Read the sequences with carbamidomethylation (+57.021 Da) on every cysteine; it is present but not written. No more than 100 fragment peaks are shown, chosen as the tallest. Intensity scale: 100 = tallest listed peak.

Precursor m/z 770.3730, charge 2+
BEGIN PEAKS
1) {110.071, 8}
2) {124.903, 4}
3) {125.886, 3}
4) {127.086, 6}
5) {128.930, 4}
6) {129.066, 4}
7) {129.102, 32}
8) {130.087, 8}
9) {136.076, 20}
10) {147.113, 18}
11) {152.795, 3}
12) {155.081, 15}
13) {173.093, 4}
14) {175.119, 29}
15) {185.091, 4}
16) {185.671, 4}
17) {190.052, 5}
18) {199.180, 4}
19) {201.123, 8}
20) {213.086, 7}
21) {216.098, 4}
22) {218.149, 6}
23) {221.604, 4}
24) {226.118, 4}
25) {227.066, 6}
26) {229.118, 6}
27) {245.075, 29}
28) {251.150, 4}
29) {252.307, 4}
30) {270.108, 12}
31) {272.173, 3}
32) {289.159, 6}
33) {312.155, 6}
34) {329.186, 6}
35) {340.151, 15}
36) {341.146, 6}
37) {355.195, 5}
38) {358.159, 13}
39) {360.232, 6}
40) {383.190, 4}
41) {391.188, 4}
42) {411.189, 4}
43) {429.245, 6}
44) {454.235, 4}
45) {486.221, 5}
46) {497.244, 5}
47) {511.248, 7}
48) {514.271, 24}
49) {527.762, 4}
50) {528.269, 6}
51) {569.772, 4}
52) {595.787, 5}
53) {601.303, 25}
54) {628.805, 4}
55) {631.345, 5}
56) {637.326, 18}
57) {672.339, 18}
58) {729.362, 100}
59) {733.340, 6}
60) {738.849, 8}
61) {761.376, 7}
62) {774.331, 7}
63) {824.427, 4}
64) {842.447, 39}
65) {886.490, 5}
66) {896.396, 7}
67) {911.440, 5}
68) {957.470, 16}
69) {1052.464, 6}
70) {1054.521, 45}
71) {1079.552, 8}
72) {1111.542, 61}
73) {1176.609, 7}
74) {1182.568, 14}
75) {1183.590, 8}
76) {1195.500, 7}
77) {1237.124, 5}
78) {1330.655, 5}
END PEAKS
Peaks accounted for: 175.119 y1, 289.159 y3, 514.271 y5, 601.303 y6, 672.339 y7, 729.362 y8, 842.447 y9, 957.470 y10, 1054.521 y11, 527.762 y11++, 1111.542 y12, 1182.568 y13, 245.075 b2, 358.159 b3, 486.221 b5, 497.244 y5-NH3, 824.427 y9-H2O, 227.066 b2-H2O, 340.151 b3-H2O, 411.189 b4-H2O, 127.086 internal GP-CO, 129.066 internal AG, 155.081 internal GP, 185.091 internal SP, 201.123 internal DL-CO, 213.086 internal PD, 216.098 internal GAS, 226.118 internal PQ, 229.118 internal DL, 270.108 internal GPD, 341.146 internal AGPD, 383.190 internal GPDI
Proposed sequence: EDLAGPDIGASPQGGR
Match confidence: 99%
Modified residues: none
Molecular formula: C63H102N20O25
Theoretical neutral mass: 1538.7325 Da
Species: Mus musculus

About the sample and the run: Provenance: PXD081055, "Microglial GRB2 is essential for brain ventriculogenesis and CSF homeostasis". organism=Mus musculus. The sample: material: whole brain; genotype: microglia-specific Grb2 knockout (Cx3cr1-Cre Grb2 fl/fl); health: hydrocephalus. The protease used was trypsin. Precursors were fragmented using HCD; instrument: Q Exactive Plus.